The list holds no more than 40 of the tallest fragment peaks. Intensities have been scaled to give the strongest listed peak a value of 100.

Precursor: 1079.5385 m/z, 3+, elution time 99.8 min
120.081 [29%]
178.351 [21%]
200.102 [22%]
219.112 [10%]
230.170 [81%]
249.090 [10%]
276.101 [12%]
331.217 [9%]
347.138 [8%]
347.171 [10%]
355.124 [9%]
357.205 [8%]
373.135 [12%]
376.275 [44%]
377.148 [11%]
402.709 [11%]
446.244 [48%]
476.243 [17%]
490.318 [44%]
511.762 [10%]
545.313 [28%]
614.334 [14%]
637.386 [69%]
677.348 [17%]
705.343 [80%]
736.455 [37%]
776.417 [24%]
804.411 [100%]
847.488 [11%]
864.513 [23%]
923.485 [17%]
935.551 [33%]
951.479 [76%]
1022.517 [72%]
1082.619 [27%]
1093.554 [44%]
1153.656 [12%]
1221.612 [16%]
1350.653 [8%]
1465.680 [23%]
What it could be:
1. (tmt)-TDVC(cam)VFAAQEDLETM(ox)QAFAQVFNK(tmt) (prob. 99%)
PTMs: a TMT 6/10/11-plex tag on the N-terminus, carbamidomethylation on C4, oxidation on M15 and a TMT 6/10/11-plex tag on K24 | Chemical formula: C137[13C]8H224N32[15N]2O45S2 | Precursor error: +0.0 ppm | Cleavages seen: 19 of 23 | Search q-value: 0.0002
Assigned peaks: 120.081 [F immonium]; 200.102 [int. AQ]; 219.112 [int. FA]; 230.170 [intact tag]; 249.090 [int. TM(ox)]; 276.101 [int. M(ox)Q]; 331.217 [b1]; 347.138 [int. M(ox)QA]; 347.171 [int. QAF]; 355.124 [int. QED-18]; 373.135 [int. QED]; 376.275 [y1]; 377.148 [int. TM(ox)Q]; 446.244 [b2]; 490.318 [y2]; 545.313 [b3]; 637.386 [y3]; 677.348 [a4]; 705.343 [b4]; 736.455 [y4]; 776.417 [a5]; 804.411 [b5]; 847.488 [y5-17]; 864.513 [y5]; 923.485 [a6]; 935.551 [y6]; 951.479 [b6]; 1022.517 [b7]; 1082.619 [y7]; 1093.554 [b8]; 1153.656 [y8]; 1221.612 [b9]; 1350.653 [b10]; 1465.680 [b11]

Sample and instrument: The study covers Homo sapiens and Mus musculus. Conditions of this sample: material: patient-derived xenograft tumor; clinical group: ER-positive breast cancer; fraction: 04. Digestion: trypsin. Instrument: LTQ Orbitrap (fragmentation by HCD).